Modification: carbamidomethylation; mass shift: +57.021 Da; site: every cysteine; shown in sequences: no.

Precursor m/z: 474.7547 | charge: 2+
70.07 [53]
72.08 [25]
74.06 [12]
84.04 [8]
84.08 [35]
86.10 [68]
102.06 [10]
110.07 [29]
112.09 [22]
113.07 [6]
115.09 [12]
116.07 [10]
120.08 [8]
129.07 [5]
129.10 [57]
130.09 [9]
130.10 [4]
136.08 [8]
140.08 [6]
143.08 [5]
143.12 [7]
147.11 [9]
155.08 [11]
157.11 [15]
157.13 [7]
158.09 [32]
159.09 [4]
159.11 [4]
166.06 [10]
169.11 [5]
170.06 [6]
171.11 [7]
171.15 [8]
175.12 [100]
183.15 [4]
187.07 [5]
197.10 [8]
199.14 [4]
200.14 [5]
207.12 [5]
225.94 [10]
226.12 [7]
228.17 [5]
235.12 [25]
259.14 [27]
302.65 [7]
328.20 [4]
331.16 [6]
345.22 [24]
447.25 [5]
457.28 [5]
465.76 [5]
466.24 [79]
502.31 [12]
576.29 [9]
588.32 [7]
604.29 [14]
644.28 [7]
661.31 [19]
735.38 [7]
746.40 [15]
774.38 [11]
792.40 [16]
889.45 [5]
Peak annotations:
y1: 175.12
y3: 345.22
y5: 588.32
y6: 735.38
y7: 792.40
b5: 604.29
b5 2+: 302.65
b6: 661.31
b6 2+: 331.16
b7: 774.38
y1-H2O: 157.11
y1-NH3: 158.09
y3-NH3: 328.20
b2-NH3: 197.10
b6-NH3: 644.28
a5: 576.29
a7: 746.40
parent-H2O 2+: 465.76
parent-NH3 2+: 466.24
internal-GL-CO: 143.12
internal-GL: 171.11
internal-EG: 187.07
imm(E-H2O): 84.04
imm(L/I): 86.10
imm(E): 102.06
imm(R-NH3): 112.09
imm(F): 120.08
What it could be:
1. RGFNEGLR [99%]
Modified residues: none; Calculated monoisotopic mass: 947.4937 Da; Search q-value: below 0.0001; Neutral mass: 947.495 Da; Order not fixed by the main ion series: N4-E5

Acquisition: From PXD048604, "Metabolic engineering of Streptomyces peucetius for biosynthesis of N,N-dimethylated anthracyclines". Sample from Streptomyces peucetius subsp. caesius. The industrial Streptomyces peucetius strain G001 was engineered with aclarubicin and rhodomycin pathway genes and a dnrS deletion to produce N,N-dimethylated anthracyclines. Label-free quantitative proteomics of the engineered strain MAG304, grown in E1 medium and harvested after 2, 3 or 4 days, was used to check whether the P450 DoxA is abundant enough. Proteins were subjected to digestion with trypsin. How were the spectra acquired? On Q Exactive HF, using HCD.